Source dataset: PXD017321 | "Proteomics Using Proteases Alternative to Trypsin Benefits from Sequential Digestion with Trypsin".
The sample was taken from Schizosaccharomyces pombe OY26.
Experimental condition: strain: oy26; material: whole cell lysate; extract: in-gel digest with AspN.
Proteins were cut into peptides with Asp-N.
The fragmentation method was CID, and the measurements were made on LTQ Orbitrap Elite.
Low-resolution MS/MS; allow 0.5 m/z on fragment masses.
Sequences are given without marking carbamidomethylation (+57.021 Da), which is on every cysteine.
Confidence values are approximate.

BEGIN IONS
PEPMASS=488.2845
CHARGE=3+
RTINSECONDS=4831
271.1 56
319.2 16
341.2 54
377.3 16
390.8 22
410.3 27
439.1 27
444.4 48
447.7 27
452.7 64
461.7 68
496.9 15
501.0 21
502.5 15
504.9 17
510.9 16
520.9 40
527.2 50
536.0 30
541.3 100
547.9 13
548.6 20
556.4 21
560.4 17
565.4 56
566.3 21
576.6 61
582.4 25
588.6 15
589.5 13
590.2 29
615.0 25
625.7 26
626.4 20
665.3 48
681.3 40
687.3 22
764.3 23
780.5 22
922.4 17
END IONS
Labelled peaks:
- 444.4: y4
- 541.3: y5 +P
- 271.1: y5²⁺
- 665.3: b6
- 764.3: b7 +V
- 922.4: b9 +GT
- 461.7: b9²⁺
- 496.9: y10-H2O²⁺
- 615.0: y12-H2O²⁺
Peptide matches:
  DTVHIVVGTPGRVL (90%)
Modified residues: none
Molecular formula: C65H111N19O19
Precursor error: +0.9 ppm
Bonds covered: 4 of 13
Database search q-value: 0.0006
Protein: Putative ATP-dependent RNA helicase ste13 (ste13, Q09181)
Protein positions: 161-174
Stretches of unproven order: D1-V6, G8-T9, G11-L14